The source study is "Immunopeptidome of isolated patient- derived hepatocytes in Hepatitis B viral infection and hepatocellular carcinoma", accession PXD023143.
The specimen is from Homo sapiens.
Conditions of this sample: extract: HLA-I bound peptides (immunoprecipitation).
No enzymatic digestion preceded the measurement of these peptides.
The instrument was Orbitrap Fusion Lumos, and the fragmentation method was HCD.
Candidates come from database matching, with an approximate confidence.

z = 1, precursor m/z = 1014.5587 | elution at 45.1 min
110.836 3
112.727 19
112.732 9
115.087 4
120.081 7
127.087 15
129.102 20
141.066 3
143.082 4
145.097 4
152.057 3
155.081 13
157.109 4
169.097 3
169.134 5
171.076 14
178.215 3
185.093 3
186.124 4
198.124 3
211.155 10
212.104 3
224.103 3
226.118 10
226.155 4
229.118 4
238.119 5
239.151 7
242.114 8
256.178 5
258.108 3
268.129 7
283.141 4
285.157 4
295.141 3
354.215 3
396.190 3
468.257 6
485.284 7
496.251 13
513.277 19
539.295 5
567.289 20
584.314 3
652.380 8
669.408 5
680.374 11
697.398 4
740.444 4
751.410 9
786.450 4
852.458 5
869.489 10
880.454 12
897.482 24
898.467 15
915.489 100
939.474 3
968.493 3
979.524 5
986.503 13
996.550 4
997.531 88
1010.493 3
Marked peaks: none made
Sequences that fit: not identified
Precursor neutral mass: 1013.551 Da